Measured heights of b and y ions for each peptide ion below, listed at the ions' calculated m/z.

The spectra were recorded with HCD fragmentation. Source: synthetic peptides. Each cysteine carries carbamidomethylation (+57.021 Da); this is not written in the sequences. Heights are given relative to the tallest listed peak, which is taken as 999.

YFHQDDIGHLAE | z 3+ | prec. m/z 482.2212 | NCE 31
pk 148.06 926 (y1) / pk 219.10 382 (y2) / pk 224.60 12 (b3^2) / pk 288.63 38 (b4^2) / pk 311.14 50 (b2) / pk 320.18 45 (y6^2)
pk 332.18 97 (y3) / pk 346.15 170 (b5^2) / pk 403.66 330 (b6^2) / pk 448.20 456 (b3) / pk 469.24 141 (y4) / pk 488.71 11 (b8^2)
pk 526.26 721 (y5) / pk 557.24 999 (b9^2) / pk 567.76 351 (y10^2) / pk 576.26 116 (b4) / pk 613.78 136 (b10^2) / pk 639.35 162 (y6)
pk 641.30 234 (y11^2) / pk 691.28 143 (b5) / pk 754.37 79 (y7) / pk 806.31 663 (b6) / pk 869.40 75 (y8) / pk 919.39 65 (b7)
pk 976.42 382 (b8) / pk 997.46 90 (y9) / pk 1113.47 47 (b9)

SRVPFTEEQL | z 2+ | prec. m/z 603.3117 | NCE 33
pk 132.10 183 (y1) / pk 244.14 272 (b2) / pk 260.16 131 (y2) / pk 343.21 348 (b3) / pk 344.69 56 (b6^2) / pk 389.20 19 (y3)
pk 409.21 76 (b7^2) / pk 440.26 34 (b4) / pk 473.74 59 (b8^2) / pk 537.76 13 (b9^2) / pk 587.33 510 (b5) / pk 619.29 8 (y5)
pk 688.38 417 (b6) / pk 817.42 999 (b7) / pk 863.41 23 (y7) / pk 946.46 761 (b8) / pk 962.48 7 (y8) / pk 1074.52 193 (b9)

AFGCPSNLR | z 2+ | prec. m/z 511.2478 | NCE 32
pk 175.12 64 (y1) / pk 219.11 223 (b2) / pk 276.13 76 (b3) / pk 288.20 18 (y2) / pk 293.67 72 (y5^2) / pk 373.68 66 (y6^2)
pk 402.25 7 (y3) / pk 436.16 20 (b4) / pk 475.73 16 (y8^2) / pk 489.28 34 (y4) / pk 586.33 999 (y5) / pk 746.36 116 (y6)
pk 803.38 804 (y7) / pk 950.45 17 (y8)

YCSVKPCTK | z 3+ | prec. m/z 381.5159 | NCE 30
pk 147.11 188 (y1) / pk 248.16 88 (y2) / pk 253.13 39 (y4^2) / pk 317.17 149 (y5^2) / pk 324.10 39 (b2) / pk 408.19 145 (y3)
pk 410.22 202 (y7^2) / pk 490.24 374 (y8^2) / pk 505.24 999 (y4) / pk 633.34 390 (y5) / pk 732.41 114 (y6) / pk 819.44 30 (y7)

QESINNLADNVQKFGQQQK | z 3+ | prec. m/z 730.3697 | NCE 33
pk 147.11 269 (y1) / pk 258.11 238 (b2) / pk 275.17 259 (y2) / pk 403.23 127 (y3) / pk 432.24 78 (y7^2) / pk 531.29 56 (y4)
pk 545.80 52 (y9^2) / pk 588.31 678 (y5) / pk 602.83 294 (y10^2) / pk 660.34 282 (y11^2) / pk 686.31 58 (b6) / pk 695.86 697 (y12^2)
pk 735.38 999 (y6) / pk 752.40 348 (y13^2) / pk 801.40 104 (b14^2) / pk 809.42 336 (y14^2) / pk 863.47 658 (y7) / pk 866.44 325 (y15^2)
pk 991.53 411 (y8) / pk 1022.00 125 (b18^2) / pk 1090.60 132 (y9) / pk 1204.64 306 (y10) / pk 1319.67 416 (y11) / pk 1390.71 445 (y12)
pk 1503.79 61 (y13)

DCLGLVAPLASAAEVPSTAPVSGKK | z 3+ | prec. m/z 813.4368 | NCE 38
pk 147.11 56 (y1) / pk 275.21 25 (y2) / pk 276.06 811 (b2) / pk 332.23 43 (y3) / pk 389.15 145 (b3) / pk 419.26 190 (y4)
pk 446.17 311 (b4) / pk 486.28 72 (y10^2) / pk 518.33 18 (y5) / pk 559.25 120 (b5) / pk 615.38 684 (y6) / pk 658.32 70 (b6)
pk 671.37 17 (y14^2) / pk 686.42 129 (y7) / pk 729.36 64 (b7) / pk 750.41 17 (y16^2) / pk 787.47 101 (y8) / pk 855.48 34 (y18^2)
pk 874.50 89 (y9) / pk 971.55 999 (y10) / pk 1070.62 151 (y11) / pk 1199.66 99 (y12) / pk 1270.70 134 (y13) / pk 1341.74 60 (y14)
pk 1428.77 101 (y15) / pk 1499.81 62 (y16) / pk 1709.94 37 (y18)

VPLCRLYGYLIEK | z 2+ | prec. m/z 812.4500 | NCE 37
pk 147.11 682 (y1) / pk 276.16 562 (y2) / pk 389.24 241 (y3) / pk 762.92 347 (y12^2) / pk 959.51 321 (b8) / pk 1122.58 852 (b9)
pk 1235.66 999 (b10) / pk 1314.69 193 (y10) / pk 1348.74 267 (b11) / pk 1477.79 208 (b12)

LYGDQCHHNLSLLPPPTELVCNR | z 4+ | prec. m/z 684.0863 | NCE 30
pk 175.12 36 (y1) / pk 274.63 11 (y4^2) / pk 277.15 63 (b2) / pk 289.16 29 (y2) / pk 331.18 16 (y5^2) / pk 449.19 264 (y3)
pk 494.75 13 (y8^2) / pk 543.27 200 (y9^2) / pk 548.26 324 (y4) / pk 550.27 12 (b14^3) / pk 563.23 89 (b9^2) / pk 591.80 178 (y10^2)
pk 619.77 136 (b10^2) / pk 661.35 248 (y5) / pk 663.29 342 (b11^2) / pk 719.83 718 (b12^2) / pk 762.38 137 (y19^3) / pk 762.38 137 (b20^3)
pk 776.37 999 (b13^2) / pk 790.39 197 (y6) / pk 824.90 61 (b14^2) / pk 873.43 49 (b15^2) / pk 891.44 190 (y7) / pk 972.48 28 (b17^2)
pk 988.49 321 (y8) / pk 1037.00 13 (b18^2) / pk 1085.54 118 (y9) / pk 1182.59 16 (y10) / pk 1438.65 42 (b12) / pk 1551.74 80 (b13)

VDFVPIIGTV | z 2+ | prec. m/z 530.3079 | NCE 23
pk 118.09 142 (y1) / pk 215.10 241 (b2) / pk 219.13 97 (y2) / pk 276.16 199 (y3) / pk 362.17 705 (b3) / pk 389.24 123 (y4)
pk 461.24 297 (b4) / pk 558.29 35 (b5) / pk 599.38 999 (y6) / pk 671.38 155 (b6) / pk 784.46 147 (b7) / pk 841.48 127 (b8)
pk 942.53 128 (b9)